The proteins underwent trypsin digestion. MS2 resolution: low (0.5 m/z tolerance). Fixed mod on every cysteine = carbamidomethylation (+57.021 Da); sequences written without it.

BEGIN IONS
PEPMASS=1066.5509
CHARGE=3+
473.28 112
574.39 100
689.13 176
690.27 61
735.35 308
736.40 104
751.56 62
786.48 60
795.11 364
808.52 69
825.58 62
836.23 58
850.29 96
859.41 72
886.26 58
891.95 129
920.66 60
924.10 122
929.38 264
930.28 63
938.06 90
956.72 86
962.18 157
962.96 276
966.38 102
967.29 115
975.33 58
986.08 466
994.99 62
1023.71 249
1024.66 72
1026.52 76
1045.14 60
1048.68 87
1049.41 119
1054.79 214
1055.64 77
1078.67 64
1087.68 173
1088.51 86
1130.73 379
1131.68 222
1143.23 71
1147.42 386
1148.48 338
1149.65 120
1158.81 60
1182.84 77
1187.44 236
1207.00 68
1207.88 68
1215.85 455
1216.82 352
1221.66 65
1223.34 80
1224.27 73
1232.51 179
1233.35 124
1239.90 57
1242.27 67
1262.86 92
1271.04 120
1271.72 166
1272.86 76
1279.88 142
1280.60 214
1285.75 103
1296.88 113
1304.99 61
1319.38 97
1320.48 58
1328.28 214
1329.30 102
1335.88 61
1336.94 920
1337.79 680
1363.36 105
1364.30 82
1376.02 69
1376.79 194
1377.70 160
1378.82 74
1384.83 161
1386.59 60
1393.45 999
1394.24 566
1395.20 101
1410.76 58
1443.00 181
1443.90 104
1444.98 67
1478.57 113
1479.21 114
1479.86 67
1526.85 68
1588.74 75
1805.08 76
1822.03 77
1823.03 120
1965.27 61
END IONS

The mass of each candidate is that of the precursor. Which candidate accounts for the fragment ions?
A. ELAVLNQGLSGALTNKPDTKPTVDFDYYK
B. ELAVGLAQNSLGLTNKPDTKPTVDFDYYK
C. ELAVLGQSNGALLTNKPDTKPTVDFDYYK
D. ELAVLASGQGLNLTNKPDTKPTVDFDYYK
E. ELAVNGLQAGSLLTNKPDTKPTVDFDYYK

A: ELAVLNQGLSGALTNKPDTKPTVDFDYYK. Matched b and y ions: 27 for A, 22 for B, 22 for C, 21 for D and 23 for E.

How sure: 99%
Identified fragments: y25++ 1393.45 | y24++ 1336.94 | y27+++ 986.08 | y22++ 1215.85 | y9 1147.42 | y20++ 1130.73 | y13++ 795.11 | y9 isotope 1148.48 | y5 735.35 | y25+++ 929.38 | y21++ 1187.44 | y11 1376.79 | y26++ 1443.00 | b24++ 1232.51 | y11++ 689.13 | y11 isotope 1377.70 | b19++ 962.18 | y23++ 1279.88 | y27++ 1478.57 | b25-H2O++ 1296.88 | y3 473.28 | b26++ 1363.36 | y5 isotope 736.40 | y16++ 966.38 | y9++ 574.39 | y6 850.29 | b24-H2O++ 1223.34 | b18 1822.03 | y13 1588.74 | b8-NH3 808.52 | b7-NH3 751.56 | b8 825.58 | b9-H2O 920.66